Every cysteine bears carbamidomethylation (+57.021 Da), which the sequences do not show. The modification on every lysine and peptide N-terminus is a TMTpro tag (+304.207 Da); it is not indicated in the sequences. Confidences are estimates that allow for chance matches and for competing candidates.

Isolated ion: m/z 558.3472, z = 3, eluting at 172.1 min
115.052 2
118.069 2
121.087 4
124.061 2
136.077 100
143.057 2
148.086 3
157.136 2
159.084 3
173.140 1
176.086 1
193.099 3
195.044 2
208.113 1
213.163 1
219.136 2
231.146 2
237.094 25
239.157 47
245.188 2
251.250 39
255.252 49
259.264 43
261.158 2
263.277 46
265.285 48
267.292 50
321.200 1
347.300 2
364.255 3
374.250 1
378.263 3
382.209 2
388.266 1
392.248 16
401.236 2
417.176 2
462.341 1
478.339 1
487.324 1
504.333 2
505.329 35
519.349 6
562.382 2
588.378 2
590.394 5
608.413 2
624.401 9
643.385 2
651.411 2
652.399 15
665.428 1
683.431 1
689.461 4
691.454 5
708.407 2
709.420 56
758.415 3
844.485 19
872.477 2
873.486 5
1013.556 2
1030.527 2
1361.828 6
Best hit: TLAVLLDNILQR (0.90)
Modifications: only the fixed ones | Molecular formula: C69[13C]7H134N18[15N]2O21 | Monoisotopic mass: 1672.0208 Da | Share of listed intensity explained: 4% | Bond coverage: 5 of 11 | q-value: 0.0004 | Protein: Alpha-1,6-mannosylglycoprotein 6-beta-N-acetylglucosaminyltransferase A (MGAT5, P97259) | Residues: 85-96 | Observed mass: 1672.020 Da | Order taken from the database: T1-L2, N8-R12
Matched peaks:
378.263 a1
519.349 b2
562.382 a3
590.394 b3
643.385 y5
689.461 b4
758.415 y6

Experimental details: The biological material was derived from Cricetulus griseus. Recorded for this sample: run type: fraction series; strain: CHO-K1 GS; material: cells; extract: tryptic peptides, high pH reversed-phase fraction; fraction: fraction 4. Cleavage enzyme: trypsin. MS used: timsTOF Pro.